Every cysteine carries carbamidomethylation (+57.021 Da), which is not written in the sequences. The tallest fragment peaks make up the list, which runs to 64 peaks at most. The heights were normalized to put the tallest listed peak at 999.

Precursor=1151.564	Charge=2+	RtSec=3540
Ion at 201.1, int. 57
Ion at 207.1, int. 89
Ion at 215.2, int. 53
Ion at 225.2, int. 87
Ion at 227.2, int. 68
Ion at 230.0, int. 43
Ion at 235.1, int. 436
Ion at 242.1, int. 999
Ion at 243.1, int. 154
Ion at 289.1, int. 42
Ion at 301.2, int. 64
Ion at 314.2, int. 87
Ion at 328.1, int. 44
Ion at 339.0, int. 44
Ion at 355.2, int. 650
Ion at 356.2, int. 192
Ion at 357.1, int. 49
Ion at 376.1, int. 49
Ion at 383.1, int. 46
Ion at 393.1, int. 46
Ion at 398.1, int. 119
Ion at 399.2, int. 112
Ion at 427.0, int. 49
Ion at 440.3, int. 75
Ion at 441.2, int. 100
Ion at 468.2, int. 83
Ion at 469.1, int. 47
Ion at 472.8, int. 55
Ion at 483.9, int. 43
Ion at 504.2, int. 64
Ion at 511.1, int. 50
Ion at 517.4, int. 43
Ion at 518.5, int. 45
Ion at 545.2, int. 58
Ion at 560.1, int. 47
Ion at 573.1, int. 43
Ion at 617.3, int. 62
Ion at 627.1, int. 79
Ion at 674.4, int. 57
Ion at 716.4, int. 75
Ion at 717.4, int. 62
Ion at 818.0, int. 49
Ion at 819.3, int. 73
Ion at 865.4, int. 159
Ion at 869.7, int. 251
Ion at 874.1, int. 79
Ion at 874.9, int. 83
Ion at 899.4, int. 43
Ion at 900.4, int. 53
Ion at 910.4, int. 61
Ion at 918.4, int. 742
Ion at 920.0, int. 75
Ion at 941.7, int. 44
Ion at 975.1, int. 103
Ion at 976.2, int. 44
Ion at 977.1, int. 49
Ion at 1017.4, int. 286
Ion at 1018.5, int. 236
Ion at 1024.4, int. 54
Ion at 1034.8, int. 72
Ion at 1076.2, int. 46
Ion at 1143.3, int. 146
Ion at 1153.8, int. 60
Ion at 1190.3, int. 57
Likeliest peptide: LQILPHYFGTDGFFICSMR
Certainty: 99%
Modified residues: only the fixed ones
Calculated monoisotopic mass: 2301.1075 Da
Explained intensity: 55%
Bond coverage: 8 of 18
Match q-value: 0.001
From protein: Probable ribosomal RNA small subunit methyltransferase B (rsmB, P94464)
Taxon: Bacillus subtilis
Stretches of unproven order: L1-Q2, H6-Y7, F8-G9, T10-D11, G12-C16, S17-R19
Annotation: 225.2 b2-NH3 | 242.1 b2 | 289.1 y2-NH3 | 355.2 b3 | 356.2 b3 iso1 | 376.1 y3-NH3 | 393.1 y3 | 440.3 a4 | 468.2 b4 | 617.3 y10²⁺ | 674.4 a6 | 865.4 b7 | 869.7 y14²⁺ | 918.4 y15²⁺ | 1017.4 y8 | 1018.5 y8 iso1 | 1143.3 p-NH3²⁺

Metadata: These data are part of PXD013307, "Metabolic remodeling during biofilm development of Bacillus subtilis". Organism(s): Bacillus subtilis subsp. subtilis NCIB 3610 = ATCC 6051 = DSM 10. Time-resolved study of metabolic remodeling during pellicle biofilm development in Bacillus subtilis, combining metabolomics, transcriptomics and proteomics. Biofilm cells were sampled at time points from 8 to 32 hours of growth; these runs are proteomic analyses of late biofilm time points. Experimental condition: strain: NCIB 3610; material: pellicle biofilm cells; time: 32 h. Digestion protease: trypsin. The peptide ions were fragmented by HCD. Fragment masses are of low resolution, good to about 0.5 m/z.